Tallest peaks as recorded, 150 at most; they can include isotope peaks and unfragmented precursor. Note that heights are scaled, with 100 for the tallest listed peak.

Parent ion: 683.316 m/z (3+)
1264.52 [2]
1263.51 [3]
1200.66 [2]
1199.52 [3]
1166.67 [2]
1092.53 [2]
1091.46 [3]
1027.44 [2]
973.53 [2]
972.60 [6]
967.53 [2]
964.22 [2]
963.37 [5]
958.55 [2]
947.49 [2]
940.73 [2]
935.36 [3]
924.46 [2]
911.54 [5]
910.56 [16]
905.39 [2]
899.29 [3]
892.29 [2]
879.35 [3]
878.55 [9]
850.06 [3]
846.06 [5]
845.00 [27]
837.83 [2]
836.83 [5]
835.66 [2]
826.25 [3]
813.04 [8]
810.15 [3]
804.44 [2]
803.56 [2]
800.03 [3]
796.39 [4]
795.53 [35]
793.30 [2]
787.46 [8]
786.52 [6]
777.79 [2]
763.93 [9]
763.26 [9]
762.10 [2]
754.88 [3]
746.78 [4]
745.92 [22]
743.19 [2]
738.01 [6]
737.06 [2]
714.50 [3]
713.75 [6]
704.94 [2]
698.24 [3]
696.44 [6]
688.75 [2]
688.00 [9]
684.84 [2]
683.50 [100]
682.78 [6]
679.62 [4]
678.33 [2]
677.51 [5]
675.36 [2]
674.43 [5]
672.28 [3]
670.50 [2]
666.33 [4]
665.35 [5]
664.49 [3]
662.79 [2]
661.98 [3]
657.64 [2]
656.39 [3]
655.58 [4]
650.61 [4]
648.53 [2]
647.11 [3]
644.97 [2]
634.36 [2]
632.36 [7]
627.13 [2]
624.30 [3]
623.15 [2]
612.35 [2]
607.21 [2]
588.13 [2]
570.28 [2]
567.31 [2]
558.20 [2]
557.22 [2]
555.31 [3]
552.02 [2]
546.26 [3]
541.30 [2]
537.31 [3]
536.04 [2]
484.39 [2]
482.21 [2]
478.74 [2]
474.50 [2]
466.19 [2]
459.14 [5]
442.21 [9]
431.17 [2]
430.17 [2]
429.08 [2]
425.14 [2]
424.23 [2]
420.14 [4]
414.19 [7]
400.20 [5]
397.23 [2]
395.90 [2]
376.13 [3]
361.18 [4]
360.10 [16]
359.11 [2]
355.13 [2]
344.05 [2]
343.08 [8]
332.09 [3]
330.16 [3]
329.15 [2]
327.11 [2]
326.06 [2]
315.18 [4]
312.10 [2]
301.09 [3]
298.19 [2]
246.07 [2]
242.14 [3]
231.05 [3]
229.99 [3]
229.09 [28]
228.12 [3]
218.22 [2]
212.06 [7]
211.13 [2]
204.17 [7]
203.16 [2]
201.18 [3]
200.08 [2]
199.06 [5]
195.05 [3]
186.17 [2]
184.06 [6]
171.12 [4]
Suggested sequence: NNMVVVQGDKHQM(+15.99)MSEGK
Chance of being right: 50%
Next best: NNMVVVQGDKHQMM(+15.99)SEGK, 45%
The peaks do not settle the modification site.
Matched peaks (first sequence):
y2 204.17
b2-NH3 212.06
b2 229.09
y3-H2O 315.18
b3-NH3 343.08
b3 360.10
b3 M+1 361.18
y4 420.14
b4-NH3 442.21
b4 459.14
y9++ 546.26
b5 558.20
y11++ 632.36
parent-H2O+++ 677.51
y12++ 696.44
y6 698.24
y13++ 745.92
y14++ 795.53
y7 826.25
y15++ 845.00
y16++ 910.56
y8 963.37
y8 M+1 964.22
y9 1091.46
y9 M+1 1092.53
y11 1263.51
y11 M+1 1264.52

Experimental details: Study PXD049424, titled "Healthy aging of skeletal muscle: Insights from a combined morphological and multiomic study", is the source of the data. Organism: Homo sapiens. Experimental condition: material: skeletal muscle biopsy; clinical group: healthy (no neuromuscular disorder); extract: whole tissue protein lysate, tryptic digest. The protein sample was treated with trypsin for digestion. The instrument was Orbitrap Fusion Lumos, and the fragmentation method was HCD. Fragment m/z values are accurate only to about 0.5.